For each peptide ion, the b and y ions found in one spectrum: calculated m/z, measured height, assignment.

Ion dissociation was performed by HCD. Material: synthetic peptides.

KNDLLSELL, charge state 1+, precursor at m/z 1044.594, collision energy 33
```text
- (584.340, 999) = b5
- (913.499, 839) = b8
- (471.256, 729) = b4
- (358.172, 599) = b3
- (800.415, 549) = b7
- (243.145, 430) = b2
```

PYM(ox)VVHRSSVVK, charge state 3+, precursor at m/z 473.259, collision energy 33
```text
- (660.858, 999) = y11++
- (147.113, 855) = y1
- (579.327, 776) = y10++
- (537.263, 644) = b9++
- (505.809, 368) = y9++
- (261.123, 355) = b2
- (408.159, 263) = b3
- (456.275, 250) = y8++
- (246.181, 197) = y2
- (586.798, 197) = b10++
- (911.542, 197) = y8
```

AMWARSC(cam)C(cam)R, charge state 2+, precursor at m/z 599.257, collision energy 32
```text
- (582.212, 999) = y4
- (175.119, 695) = y1
- (498.219, 369) = y7++
- (203.085, 348) = b2
- (389.164, 326) = b3
- (616.302, 326) = b5
- (863.365, 239) = b7
- (1023.396, 239) = b8
- (405.179, 217) = y6++
- (460.201, 152) = b4
- (563.739, 152) = y8++
- (335.150, 130) = y2
- (495.180, 130) = y3
- (369.660, 65) = y5++
- (703.334, 65) = b6
```

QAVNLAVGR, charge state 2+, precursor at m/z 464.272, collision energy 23
```text
- (402.246, 999) = y4
- (629.373, 736) = y6
- (728.441, 631) = y7
- (232.140, 473) = y2
- (331.209, 473) = y3
- (515.330, 368) = y5
- (200.103, 263) = b2
- (299.171, 158) = b3
- (315.190, 105) = y6++
- (364.724, 105) = y7++
- (799.478, 105) = y8
```

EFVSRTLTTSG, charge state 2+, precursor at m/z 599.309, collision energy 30
```text
- (163.071, 999) = y2
- (921.500, 812) = y9
- (822.432, 699) = y8
- (277.118, 500) = b2
- (264.119, 412) = y3
- (934.499, 387) = b8
- (833.452, 325) = b7
- (1035.547, 325) = b9
- (365.167, 175) = y4
- (720.367, 112) = b6
- (735.400, 100) = y7
- (619.320, 87) = b5
```

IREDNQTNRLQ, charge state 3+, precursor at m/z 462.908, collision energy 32
```text
- (530.305, 999) = y4
- (631.352, 849) = y5
- (514.262, 689) = b4
- (628.305, 549) = b5
- (147.076, 350) = y1
- (314.656, 230) = b5++
- (564.281, 170) = b9++
- (756.363, 160) = b6
- (416.262, 150) = y3
- (399.235, 120) = b3
- (270.192, 100) = b2
- (260.160, 90) = y2
- (378.685, 60) = b6++
- (637.316, 40) = y10++
- (759.411, 40) = y6
- (988.481, 30) = y8
```

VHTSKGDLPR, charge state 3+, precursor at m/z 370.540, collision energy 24
```text
- (437.243, 999) = y8++
- (237.135, 457) = b2
- (557.304, 440) = y5
- (505.773, 390) = y9++
- (385.256, 288) = y3
- (272.172, 271) = y2
- (338.182, 186) = b3
- (343.203, 186) = y6++
- (386.719, 152) = y7++
- (500.283, 85) = y4
- (363.182, 68) = b7++
- (685.399, 68) = y6
- (175.119, 51) = y1
- (772.431, 51) = y7
- (419.725, 34) = b8++
- (873.479, 34) = y8
- (277.158, 17) = b5++
```

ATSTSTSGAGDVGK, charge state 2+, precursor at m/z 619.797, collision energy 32
```text
- (878.421, 999) = y10
- (690.342, 639) = y8
- (791.389, 559) = y9
- (1066.501, 500) = y12
- (603.310, 450) = y7
- (173.092, 350) = b2
- (979.469, 350) = y11
- (303.203, 310) = y3
- (204.134, 260) = y2
- (475.251, 210) = y5
- (546.288, 130) = y6
- (147.113, 110) = y1
- (260.124, 30) = b3
- (418.230, 30) = y4
- (361.172, 20) = b4
- (584.278, 20) = y13++
- (936.391, 20) = b11
```

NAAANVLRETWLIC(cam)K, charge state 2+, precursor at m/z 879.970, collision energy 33
```text
- (307.143, 999) = y2
- (1339.712, 420) = b12
- (1452.796, 400) = b13
- (420.228, 280) = y3
- (1226.628, 250) = b11
- (1040.548, 220) = b10
- (186.087, 180) = b2
- (257.124, 160) = b3
- (147.113, 110) = y1
- (520.778, 90) = b10++
- (533.312, 90) = y4
- (1502.815, 90) = y12
- (1218.666, 80) = y9
- (1431.778, 70) = y11
- (328.162, 60) = b4
- (787.430, 60) = y13++
- (939.501, 60) = b9
- (719.391, 50) = y5
- (1105.582, 50) = y8
- (1573.852, 50) = y13
- (470.254, 40) = b9++
- (541.273, 40) = b6
- (613.817, 40) = b11++
- (751.911, 40) = y12++
- (1612.826, 40) = b14
- (670.359, 30) = b12++
- (810.458, 30) = b8
- (1317.735, 30) = y10
- (442.204, 20) = b5
- (716.392, 20) = y11++
- (820.439, 20) = y6
- (822.948, 20) = y14++
```

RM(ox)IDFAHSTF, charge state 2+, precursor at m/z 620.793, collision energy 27
```text
- (444.213, 999) = b7++
- (487.729, 949) = b8++
- (750.360, 769) = b6
- (538.253, 410) = b9++
- (166.086, 300) = y1
- (532.255, 260) = b4
- (491.225, 250) = y4
- (887.419, 220) = b7
- (354.166, 100) = y3
- (679.323, 90) = b5
- (709.330, 90) = y6
- (267.134, 70) = y2
```

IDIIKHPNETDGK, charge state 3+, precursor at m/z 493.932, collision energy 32
```text
- (760.347, 999) = y7
- (683.852, 869) = y12++
- (204.134, 689) = y2
- (229.118, 589) = b2
- (626.338, 390) = y11++
- (897.406, 390) = y8
- (380.677, 310) = y7++
- (569.796, 310) = y10++
- (449.207, 290) = y8++
- (513.254, 260) = y9++
- (663.294, 210) = y6
- (342.202, 190) = b3
- (1025.501, 160) = y9
- (147.113, 100) = y1
- (420.209, 100) = y4
- (319.161, 90) = y3
- (549.251, 80) = y5
- (638.830, 50) = b11++
- (1138.585, 50) = y10
- (455.286, 20) = b4
- (720.440, 10) = b6
```

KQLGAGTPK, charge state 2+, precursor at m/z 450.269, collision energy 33
```text
- (244.166, 999) = y2
- (643.377, 563) = y7
- (530.293, 327) = y6
- (771.436, 327) = y8
- (147.113, 236) = y1
- (656.373, 164) = b7
- (753.425, 127) = b8
```

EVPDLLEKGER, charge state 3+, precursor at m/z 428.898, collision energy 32
```text
- (528.788, 999) = y9++
- (618.321, 709) = y5
- (731.405, 589) = y6
- (326.171, 519) = b3
- (480.261, 500) = y8++
- (361.183, 490) = y3
- (489.278, 470) = y4
- (422.748, 410) = y7++
- (959.516, 410) = y8
- (844.489, 330) = y7
- (229.118, 190) = b2
- (175.119, 180) = y1
- (366.206, 160) = y6++
- (245.143, 30) = y4++
- (309.664, 30) = y5++
- (304.162, 20) = y2
```

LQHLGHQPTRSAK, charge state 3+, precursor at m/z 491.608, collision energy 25
```text
- (616.336, 999) = y11++
- (659.383, 290) = y6
- (407.720, 230) = b7++
- (242.150, 200) = b2
- (491.265, 190) = y9++
- (547.807, 150) = y10++
- (686.373, 90) = b6
- (379.209, 70) = b3
- (394.225, 50) = y7++
- (680.366, 50) = y12++
- (330.195, 40) = y6++
- (663.855, 30) = b12++
- (343.690, 20) = b6++
- (787.442, 10) = y7
- (814.432, 10) = b7
- (981.522, 10) = y9
```